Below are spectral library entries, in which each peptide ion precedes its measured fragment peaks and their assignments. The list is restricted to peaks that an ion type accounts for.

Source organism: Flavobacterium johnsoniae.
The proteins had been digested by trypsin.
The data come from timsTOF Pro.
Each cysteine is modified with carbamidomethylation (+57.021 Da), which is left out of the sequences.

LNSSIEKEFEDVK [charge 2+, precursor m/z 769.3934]
228.132 <2> = b(2)
246.181 <2> = y(2)
297.151 <1> = b(3)-H2O
361.204 <2> = y(3)
384.190 <3> = b(4)-H2O
490.255 <2> = y(4)
497.273 <3> = b(5)-H2O
626.311 <1> = b(6)-H2O
637.316 <4> = y(5)
638.294 <1> = b(11)-NH3++
766.370 <1> = y(6)
894.454 <4> = y(7)
901.464 <1> = b(8)
1023.504 <6> = y(8)
1292.607 <5> = b(11)
1310.641 <2> = y(11)
1424.693 <13> = y(12)
1537.778 <100> = prec
Match confidence: 99%

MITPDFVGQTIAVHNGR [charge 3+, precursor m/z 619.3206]
213.087 <8> = PD internal
217.133 <9> = a(2)
360.158 <9> = PDF internal
383.715 <9> = y(7)++
459.220 <19> = PDFV internal
526.784 <28> = y(10)++
582.316 <24> = y(5)
640.844 <9> = y(12)-H2O++
649.852 <23> = y(12)++
653.343 <69> = y(6)
746.898 <9> = b(14)-H2O++
766.424 <17> = y(7)
806.413 <28> = y(15)++
867.475 <10> = y(8)
995.524 <16> = y(9)
1052.561 <16> = y(10)
1151.630 <31> = y(11)
1413.725 <42> = y(13)
1510.776 <100> = b(14)
1611.818 <42> = y(15)
Match confidence: 99%

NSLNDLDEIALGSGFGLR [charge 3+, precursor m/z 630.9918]
318.677 <8> = y(6)++
429.205 <4> = b(4)
492.298 <7> = y(4)
526.227 <4> = b(5)-H2O
544.236 <4> = b(5)
549.317 <28> = y(5)
636.346 <25> = y(6)
640.284 <7> = b(6)-NH3
657.317 <7> = b(6)
675.356 <17> = y(7)-H2O
693.366 <100> = y(7)
772.332 <4> = b(7)
806.453 <36> = y(8)
877.489 <11> = y(9)
901.383 <4> = b(8)
990.564 <6> = y(10)
1067.500 <4> = b(10)-H2O
1119.611 <4> = y(11)
Match confidence: 99%